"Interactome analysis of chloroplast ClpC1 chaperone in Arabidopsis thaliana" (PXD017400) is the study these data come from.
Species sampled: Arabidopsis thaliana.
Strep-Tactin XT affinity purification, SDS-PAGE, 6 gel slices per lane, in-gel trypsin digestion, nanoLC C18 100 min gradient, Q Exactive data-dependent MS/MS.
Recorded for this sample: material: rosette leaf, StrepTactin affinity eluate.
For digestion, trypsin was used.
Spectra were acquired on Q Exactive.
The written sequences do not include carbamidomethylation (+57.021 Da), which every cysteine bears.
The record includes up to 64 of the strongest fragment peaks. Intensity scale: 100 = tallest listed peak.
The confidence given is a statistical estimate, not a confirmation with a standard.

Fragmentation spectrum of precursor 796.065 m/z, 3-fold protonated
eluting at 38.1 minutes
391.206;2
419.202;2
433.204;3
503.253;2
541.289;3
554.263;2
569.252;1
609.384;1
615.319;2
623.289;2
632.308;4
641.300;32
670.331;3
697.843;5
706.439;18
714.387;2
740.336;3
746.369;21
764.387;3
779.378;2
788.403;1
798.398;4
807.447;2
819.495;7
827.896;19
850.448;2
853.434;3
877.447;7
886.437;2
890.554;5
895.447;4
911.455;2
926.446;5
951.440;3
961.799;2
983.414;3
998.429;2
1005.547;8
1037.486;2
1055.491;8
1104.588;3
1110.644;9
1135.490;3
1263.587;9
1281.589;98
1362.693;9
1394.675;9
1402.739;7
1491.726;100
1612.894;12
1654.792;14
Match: VTLFGDVYPLPEEQQEWAHK, 99%
Chemical formula: C111H160N26O33; Monoisotopic mass: 2385.1641 Da; Bonds covered: 9 of 19; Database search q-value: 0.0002; Stretches of unproven order: V1-V7, P11-E12, W17-K20
What each peak is:
541.29  y4
615.32  b6-H2O
641.30  y10^2+
670.33  y5
697.84  y11^2+
714.39  b7-H2O
746.37  y12^2+
798.40  y6
827.90  y13^2+
895.45  b8
926.45  y7
1037.49  y8-H2O
1055.49  y8
1263.59  y10-H2O
1281.59  y10
1394.68  y11
1491.73  y12
1654.79  y13